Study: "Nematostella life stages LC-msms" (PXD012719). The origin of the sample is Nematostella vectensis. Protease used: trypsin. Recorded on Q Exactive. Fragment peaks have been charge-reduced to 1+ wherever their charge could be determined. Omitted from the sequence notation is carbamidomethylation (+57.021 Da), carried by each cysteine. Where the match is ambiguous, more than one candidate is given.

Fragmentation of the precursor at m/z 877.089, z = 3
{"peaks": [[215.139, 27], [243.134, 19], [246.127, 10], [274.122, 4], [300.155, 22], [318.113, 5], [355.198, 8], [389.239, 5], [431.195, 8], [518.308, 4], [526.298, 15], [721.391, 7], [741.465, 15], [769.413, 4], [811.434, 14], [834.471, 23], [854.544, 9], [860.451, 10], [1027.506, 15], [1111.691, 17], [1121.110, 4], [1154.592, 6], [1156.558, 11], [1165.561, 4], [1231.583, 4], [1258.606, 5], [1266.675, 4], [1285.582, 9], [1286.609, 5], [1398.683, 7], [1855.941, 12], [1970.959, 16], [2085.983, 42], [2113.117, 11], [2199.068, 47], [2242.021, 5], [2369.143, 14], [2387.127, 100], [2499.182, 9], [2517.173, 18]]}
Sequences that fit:
1. IEGMLDDTLDKIEESEGIDHLEK - near certain, 99%
Elemental formula: C111H181N27O44S
Calculated mass: 2628.2476 Da
Intensity explained: 72%
Backbone bonds with an ion: 14 of 22
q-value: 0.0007
Source protein: Importin subunit alpha (NEMVEDRAFT_v1g195115, A7T055)
Measured neutral mass: 2628.245 Da
Explained peaks:
a2+ 215.139
b2+ 243.134
b3+ 300.155
int. EGM 318.113
y3+ 389.239
b4+ 431.195
y4+ 526.298
y7+ 811.434
y9+ 1027.506
y10+ 1156.558
y20++ 1165.561
b11+ 1231.583
y22++ 1258.606
y11+ 1285.582
y12+ 1398.683
y16+ 1855.941
y17+ 1970.959
y18+ 2085.983
y19+ 2199.068
y21-H2O+ 2369.143
y21+ 2387.127
y22-NH3+ 2499.182